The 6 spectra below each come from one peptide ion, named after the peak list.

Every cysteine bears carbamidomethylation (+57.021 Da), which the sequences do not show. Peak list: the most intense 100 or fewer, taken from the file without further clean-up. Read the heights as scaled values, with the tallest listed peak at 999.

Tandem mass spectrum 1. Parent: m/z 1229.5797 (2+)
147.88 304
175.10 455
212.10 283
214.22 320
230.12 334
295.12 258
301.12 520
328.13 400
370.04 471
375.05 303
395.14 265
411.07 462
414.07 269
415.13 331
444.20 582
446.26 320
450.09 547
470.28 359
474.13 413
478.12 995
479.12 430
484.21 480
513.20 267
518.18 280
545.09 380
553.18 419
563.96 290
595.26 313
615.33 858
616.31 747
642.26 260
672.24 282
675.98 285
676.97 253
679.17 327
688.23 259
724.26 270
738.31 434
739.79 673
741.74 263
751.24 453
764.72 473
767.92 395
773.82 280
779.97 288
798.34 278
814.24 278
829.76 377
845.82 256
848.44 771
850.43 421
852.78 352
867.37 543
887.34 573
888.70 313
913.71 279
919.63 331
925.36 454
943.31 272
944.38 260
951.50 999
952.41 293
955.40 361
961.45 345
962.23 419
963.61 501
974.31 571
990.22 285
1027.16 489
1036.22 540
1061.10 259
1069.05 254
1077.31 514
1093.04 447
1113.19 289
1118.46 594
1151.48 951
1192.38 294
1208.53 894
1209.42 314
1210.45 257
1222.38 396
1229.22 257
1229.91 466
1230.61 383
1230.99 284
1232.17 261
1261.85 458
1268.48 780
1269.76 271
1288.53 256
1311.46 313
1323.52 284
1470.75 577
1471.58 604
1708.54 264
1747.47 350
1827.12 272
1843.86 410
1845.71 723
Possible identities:
  KAQTGEPFEFDQETLGSDGVFR (confidence 0.90)
Protein's organism: Trichodesmium erythraeum
Identified fragments: 175.10 (y1) | 478.12 (y4) | 850.43 (y8) | 951.50 (y9) | 1208.53 (y11) | 1323.52 (y12) | 1470.75 (y13) | 1843.86 (y16) | 328.13 (b3) | 615.33 (b6) | 1069.05 (b20 2+) | 913.71 (y16-H2O 2+) | 1118.46 (b10-NH3) | 479.12 (y4 isotope) | 952.41 (y9 isotope) | 1209.42 (y11 isotope) | 1471.58 (y13 isotope)

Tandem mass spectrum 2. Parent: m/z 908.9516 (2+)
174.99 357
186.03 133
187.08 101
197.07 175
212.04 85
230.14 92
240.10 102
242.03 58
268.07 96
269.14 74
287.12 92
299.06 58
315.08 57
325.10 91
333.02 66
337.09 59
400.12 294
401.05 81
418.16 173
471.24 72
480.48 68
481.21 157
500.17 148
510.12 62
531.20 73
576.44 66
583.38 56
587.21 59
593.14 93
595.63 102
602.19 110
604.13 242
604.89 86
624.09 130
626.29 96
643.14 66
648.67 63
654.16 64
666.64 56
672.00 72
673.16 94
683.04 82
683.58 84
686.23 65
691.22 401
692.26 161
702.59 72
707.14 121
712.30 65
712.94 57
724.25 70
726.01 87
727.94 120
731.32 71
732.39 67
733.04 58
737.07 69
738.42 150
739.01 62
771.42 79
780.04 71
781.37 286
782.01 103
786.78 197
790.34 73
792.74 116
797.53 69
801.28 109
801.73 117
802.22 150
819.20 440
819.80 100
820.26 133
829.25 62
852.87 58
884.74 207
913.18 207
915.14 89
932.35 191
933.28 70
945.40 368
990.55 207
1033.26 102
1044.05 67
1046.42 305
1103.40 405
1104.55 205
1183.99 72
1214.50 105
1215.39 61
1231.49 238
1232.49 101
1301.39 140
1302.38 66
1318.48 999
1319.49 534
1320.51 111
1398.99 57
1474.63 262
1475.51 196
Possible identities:
  ITQGVSQGNIQSWQDR (confidence 0.99)
Protein's organism: Trichodesmium erythraeum
Identified fragments: 174.99 (y1) | 418.16 (y3) | 604.13 (y4) | 691.22 (y5) | 819.20 (y6) | 932.35 (y7) | 1046.42 (y8) | 1103.40 (y9) | 1231.49 (y10) | 1318.48 (y11) | 1474.63 (y13) | 801.73 (y14 2+) | 400.12 (b4) | 771.42 (b8) | 587.21 (y4-NH3) | 801.28 (y6-H2O) | 802.22 (y6-NH3) | 1214.50 (y10-NH3) | 197.07 (b2-H2O) | 325.10 (b3-H2O) | 481.21 (b5-H2O) | 315.08 (a3) | 471.24 (a5) | 686.23 (a7) | 692.26 (y5 isotope) | 933.28 (y7 isotope) | 1104.55 (y9 isotope) | 1215.39 (y10-NH3 isotope) | 1232.49 (y10 isotope) | 1319.49 (y11 isotope) | 1475.51 (y13 isotope)

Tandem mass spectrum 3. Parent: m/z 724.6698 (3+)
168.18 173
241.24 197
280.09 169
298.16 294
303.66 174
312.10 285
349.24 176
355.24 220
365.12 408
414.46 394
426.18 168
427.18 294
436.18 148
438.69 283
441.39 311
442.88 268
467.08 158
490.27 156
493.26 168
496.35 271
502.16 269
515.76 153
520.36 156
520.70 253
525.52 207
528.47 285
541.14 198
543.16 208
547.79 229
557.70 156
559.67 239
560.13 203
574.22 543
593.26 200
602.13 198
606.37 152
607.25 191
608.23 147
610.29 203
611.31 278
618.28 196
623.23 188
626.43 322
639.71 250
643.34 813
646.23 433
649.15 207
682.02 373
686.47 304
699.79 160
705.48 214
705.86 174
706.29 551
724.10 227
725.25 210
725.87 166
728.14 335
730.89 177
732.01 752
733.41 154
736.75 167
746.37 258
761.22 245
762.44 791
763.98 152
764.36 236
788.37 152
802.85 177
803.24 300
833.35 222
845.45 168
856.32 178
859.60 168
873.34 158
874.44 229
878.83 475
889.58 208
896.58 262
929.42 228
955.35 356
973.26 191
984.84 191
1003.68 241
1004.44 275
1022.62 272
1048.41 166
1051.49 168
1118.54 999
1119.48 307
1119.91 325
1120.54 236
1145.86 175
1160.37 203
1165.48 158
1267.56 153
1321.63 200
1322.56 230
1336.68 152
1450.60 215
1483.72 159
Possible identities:
  [-17.0265]-QEGQPTVETTPSTSVQQEDK (confidence 0.90)
Protein's organism: Trichodesmium erythraeum
Identified fragments: 746.37 (y6) | 833.35 (y7) | 1118.54 (y10) | 559.67 (y10 2+) | 610.29 (y11 2+) | 241.24 (b2) | 298.16 (b3) | 426.18 (b4) | 280.09 (b3-H2O) | 607.25 (b6-NH3) | 706.29 (b7-NH3) | 1004.44 (y9-NH3 or b19-H2O 2+) | 1119.48 (y10 isotope)

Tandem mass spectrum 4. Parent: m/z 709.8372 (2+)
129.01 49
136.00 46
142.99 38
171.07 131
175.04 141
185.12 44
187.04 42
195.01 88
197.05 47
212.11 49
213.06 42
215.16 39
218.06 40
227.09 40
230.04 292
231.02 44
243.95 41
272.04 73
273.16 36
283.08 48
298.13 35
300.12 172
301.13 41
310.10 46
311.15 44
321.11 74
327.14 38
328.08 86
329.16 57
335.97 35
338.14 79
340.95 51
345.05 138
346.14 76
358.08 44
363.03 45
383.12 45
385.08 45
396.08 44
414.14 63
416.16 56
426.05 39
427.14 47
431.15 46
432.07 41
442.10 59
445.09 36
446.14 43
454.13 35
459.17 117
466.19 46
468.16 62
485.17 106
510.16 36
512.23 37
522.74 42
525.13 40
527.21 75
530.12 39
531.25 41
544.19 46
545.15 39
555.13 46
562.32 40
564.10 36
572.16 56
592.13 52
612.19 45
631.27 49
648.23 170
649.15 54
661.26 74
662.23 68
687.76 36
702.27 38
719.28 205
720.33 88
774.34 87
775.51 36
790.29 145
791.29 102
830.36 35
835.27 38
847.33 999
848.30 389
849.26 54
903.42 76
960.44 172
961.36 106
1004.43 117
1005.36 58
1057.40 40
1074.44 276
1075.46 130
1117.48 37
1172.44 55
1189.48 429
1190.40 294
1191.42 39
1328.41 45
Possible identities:
  TQDNLGAAYFYR (confidence 0.99)
Protein's organism: Trichodesmium erythraeum
Identified fragments: 175.04 (y1) | 338.14 (y2) | 485.17 (y3) | 648.23 (y4) | 719.28 (y5) | 790.29 (y6) | 847.33 (y7) | 960.44 (y8) | 1074.44 (y9) | 1189.48 (y10) | 230.04 (b2) | 345.05 (b3) | 459.17 (b4) | 572.16 (b5) | 321.11 (y2-NH3) | 468.16 (y3-NH3) | 631.27 (y4-NH3) | 702.27 (y5-NH3) | 830.36 (y7-NH3) | 1057.40 (y9-NH3) | 1172.44 (y10-NH3) | 212.11 (b2-H2O) | 327.14 (b3-H2O) | 328.08 (b3-NH3) | 442.10 (b4-NH3) | 555.13 (b5-NH3) | 612.19 (b6-NH3) | 431.15 (a4) | 544.19 (a5) | 136.00 (immonium Y) | 649.15 (y4 isotope) | 720.33 (y5 isotope) | 848.30 (y7 isotope) | 961.36 (y8 isotope) | 1075.46 (y9 isotope) | 1190.40 (y10 isotope)

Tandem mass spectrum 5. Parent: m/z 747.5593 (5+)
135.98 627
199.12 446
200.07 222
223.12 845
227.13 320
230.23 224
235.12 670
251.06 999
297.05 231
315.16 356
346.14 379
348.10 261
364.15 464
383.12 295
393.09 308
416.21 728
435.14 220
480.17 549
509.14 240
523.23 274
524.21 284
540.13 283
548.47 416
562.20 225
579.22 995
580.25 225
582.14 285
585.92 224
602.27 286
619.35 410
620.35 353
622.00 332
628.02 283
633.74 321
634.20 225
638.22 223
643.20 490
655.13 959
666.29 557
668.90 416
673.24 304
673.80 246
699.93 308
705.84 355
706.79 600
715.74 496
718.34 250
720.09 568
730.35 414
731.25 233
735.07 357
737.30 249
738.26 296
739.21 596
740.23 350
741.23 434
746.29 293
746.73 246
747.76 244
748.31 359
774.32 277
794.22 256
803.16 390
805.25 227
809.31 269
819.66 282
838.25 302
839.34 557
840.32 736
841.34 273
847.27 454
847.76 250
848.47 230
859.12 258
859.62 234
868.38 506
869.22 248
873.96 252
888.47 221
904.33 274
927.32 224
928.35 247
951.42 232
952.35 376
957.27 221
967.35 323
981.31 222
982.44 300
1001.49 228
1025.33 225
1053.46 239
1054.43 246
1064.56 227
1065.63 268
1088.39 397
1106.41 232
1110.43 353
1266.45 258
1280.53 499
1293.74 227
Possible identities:
  HLILAAVETYPHLPIAM[+15.9949]HQDHGNAPSTCYSAM[+15.9949]R (confidence 0.98)
Protein's organism: Trichodesmium erythraeum
Identified fragments: 393.09 (y3) | 480.17 (y4) | 643.20 (y5) | 803.16 (y6) | 904.33 (y7) | 1088.39 (y9) | 251.06 (b2) | 364.15 (b3) | 619.35 (b6) | 718.34 (b7) | 673.24 (b12 2+) | 346.14 (b3-H2O) | 223.12 (a2) | 135.98 (immonium Y)

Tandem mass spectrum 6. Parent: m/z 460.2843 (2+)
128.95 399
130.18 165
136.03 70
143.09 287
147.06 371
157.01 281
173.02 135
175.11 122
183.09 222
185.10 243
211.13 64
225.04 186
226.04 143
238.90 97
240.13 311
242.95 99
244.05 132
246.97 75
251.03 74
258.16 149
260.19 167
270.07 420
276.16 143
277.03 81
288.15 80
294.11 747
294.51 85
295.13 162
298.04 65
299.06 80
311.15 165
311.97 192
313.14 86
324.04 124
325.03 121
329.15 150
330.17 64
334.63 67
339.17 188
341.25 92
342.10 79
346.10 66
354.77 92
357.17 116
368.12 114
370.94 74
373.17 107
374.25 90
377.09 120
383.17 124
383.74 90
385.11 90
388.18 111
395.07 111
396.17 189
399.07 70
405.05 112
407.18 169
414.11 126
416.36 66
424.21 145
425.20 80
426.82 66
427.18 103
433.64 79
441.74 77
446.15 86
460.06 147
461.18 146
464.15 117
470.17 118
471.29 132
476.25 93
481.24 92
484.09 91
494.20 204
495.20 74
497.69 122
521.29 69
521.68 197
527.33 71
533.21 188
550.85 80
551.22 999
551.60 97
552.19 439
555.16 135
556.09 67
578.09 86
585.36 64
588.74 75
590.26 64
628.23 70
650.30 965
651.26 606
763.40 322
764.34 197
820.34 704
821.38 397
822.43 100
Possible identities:
  VGIVGSIFK (confidence 0.99)
Protein's organism: Trichodesmium erythraeum
Identified fragments: 147.06 (y1) | 294.11 (y2) | 407.18 (y3) | 494.20 (y4) | 551.22 (y5) | 650.30 (y6) | 763.40 (y7) | 820.34 (y8) | 157.01 (b2) | 270.07 (b3) | 476.25 (y4-H2O) | 533.21 (y5-H2O) | 128.95 (a2 or y1-H2O) | 276.16 (y5 2+ or y2-H2O) | 764.34 (y7 isotope) | 821.38 (y8 isotope)

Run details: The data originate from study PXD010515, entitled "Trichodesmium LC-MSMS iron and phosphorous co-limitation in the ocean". The analysed material came from Trichodesmium erythraeum IMS101. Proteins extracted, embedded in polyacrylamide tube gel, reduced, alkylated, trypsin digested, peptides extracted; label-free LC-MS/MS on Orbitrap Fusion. The sample: strain: IMS101. Proteins were cut into peptides with trypsin. Data acquired on Orbitrap Fusion. Fragment masses are of low resolution, good to about 0.5 m/z.